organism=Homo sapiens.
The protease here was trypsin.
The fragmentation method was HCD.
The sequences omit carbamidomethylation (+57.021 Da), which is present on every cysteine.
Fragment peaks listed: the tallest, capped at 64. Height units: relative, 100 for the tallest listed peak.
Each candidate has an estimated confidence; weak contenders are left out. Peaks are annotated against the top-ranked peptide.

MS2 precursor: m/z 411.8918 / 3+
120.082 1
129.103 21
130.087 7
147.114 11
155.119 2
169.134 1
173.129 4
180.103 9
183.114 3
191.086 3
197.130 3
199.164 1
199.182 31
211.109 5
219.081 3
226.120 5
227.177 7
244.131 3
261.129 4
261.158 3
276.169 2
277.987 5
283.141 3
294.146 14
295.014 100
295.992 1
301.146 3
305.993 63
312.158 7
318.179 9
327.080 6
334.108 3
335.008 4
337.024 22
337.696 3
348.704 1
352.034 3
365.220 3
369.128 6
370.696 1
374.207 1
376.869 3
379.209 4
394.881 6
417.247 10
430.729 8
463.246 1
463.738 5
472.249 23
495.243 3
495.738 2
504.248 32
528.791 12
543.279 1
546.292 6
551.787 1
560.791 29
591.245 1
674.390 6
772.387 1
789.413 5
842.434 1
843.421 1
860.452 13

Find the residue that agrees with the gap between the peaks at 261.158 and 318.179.
The spacing of 57.021 matches glycine (G), whose residue mass is 57.021.

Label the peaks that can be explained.
129.103 y1-H2O
130.087 y1-NH3
147.114 y1
199.182 a2
227.177 b2
244.131 y2-NH3
261.158 y2
318.179 y3
334.108 internal-M(+15.99)AD
337.696 y6(2+)
417.247 y4
430.729 y8(2+)
472.249 y9-CH4SO(2+)
495.243 y9-H2O(2+)
495.738 y9-NH3(2+)
504.248 y9(2+)
528.791 y10-CH4SO(2+)
546.292 y5
551.787 y10-H2O(2+)
560.791 y10(2+)
674.390 y6
772.387 y7-NH3
789.413 y7
842.434 y8-H2O
843.421 y8-NH3
860.452 y8

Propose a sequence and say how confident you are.
IIM(+15.99)ADKEVGNK
Chance of being right: 99%

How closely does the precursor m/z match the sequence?
With a calculated m/z of 411.8884, the error comes to +8.2 ppm.

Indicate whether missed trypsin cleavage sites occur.
1 found, after K6.